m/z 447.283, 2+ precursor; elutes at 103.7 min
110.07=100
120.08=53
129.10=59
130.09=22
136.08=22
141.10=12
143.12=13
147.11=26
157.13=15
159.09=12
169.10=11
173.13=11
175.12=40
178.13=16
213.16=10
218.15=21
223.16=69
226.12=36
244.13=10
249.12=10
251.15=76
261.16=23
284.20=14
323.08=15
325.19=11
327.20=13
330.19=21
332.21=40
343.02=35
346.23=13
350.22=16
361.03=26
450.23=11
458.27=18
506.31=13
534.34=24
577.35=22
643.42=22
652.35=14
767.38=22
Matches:
1. HLLAAAVAK [probable, 90%]
2. HLVLAVNK [unlikely, 5%]
More than one peptide fits the precursor and some of the fragments.
Modifications: none; Share of listed intensity explained: 45%; Protein's organism: Mycobacterium tuberculosis
Fragment annotation for the leading candidate: {"110.07": "immonium H", "129.10": "y1-H2O", "130.09": "y1-NH3", "147.11": "y1", "218.15": "y2", "223.16": "a2", "251.15": "b2", "327.20": "int LAAA", "346.23": "b3-H2O", "506.31": "b5", "577.35": "b6", "643.42": "y7"}

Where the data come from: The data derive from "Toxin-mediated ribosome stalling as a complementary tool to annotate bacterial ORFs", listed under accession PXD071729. Sample organism: Mycobacterium tuberculosis H37Rv. The proteins had been digested by trypsin. Spectra were acquired on Orbitrap Eclipse.